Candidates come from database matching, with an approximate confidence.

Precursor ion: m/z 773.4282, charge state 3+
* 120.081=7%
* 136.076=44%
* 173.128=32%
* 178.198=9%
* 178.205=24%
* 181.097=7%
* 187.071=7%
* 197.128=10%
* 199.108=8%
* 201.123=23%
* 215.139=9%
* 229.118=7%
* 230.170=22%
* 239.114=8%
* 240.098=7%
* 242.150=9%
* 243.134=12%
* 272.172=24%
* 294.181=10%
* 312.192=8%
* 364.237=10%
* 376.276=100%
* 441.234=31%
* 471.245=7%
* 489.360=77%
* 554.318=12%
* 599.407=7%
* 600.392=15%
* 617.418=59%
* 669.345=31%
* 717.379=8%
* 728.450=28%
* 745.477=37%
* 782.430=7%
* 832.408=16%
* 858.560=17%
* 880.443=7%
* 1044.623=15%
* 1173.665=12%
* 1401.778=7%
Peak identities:
- 136.076: Y immonium
- 173.128: a2
- 181.097: internal PT-18
- 187.071: internal EG
- 197.128: internal TL-18
- 199.108: internal PT
- 201.123: b2
- 215.139: internal TL
- 229.118: internal ID
- 230.170: intact tag
- 242.150: internal LQ
- 243.134: internal LE
- 294.181: internal PTL-18
- 312.192: internal PTL
- 376.276: y1
- 441.234: internal PTLE
- 471.245: internal LEID
- 489.360: y2
- 554.318: internal PTLEI
- 599.407: y3-18
- 600.392: y3-17
- 617.418: y3
- 669.345: internal PTLEID
- 728.450: y4-17
- 745.477: y4
- 858.560: y5
- 1044.623: y7
- 1173.665: y8
- 1401.778: y10
Top candidate: SIYPTLEIDIEGELQQLK[+229.1629]
P(correct): 99%
Chemical formula: C102[13C]4H173N22[15N]O34; Monoisotopic mass: 2317.2620 Da; Error: +0.3 ppm; Explained intensity: 84%; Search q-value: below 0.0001; Source protein: Adenylosuccinate synthetase isozyme 2 (Adss2, P46664); Organism: Mus musculus; Measured neutral mass: 2317.263 Da

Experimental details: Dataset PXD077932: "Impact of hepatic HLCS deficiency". Derived from Mus musculus. Recorded for this sample: run type: fraction series; material: liver; genotype: Hlcs floxed; time: 24 h fasted; tmt mix: eGFP-injected control and iCre-injected Hlcs liver knockout; fraction: 13. Protein digestion was performed with trypsin. For these measurements the instrument was Orbitrap Fusion Lumos and fragmentation was done by HCD.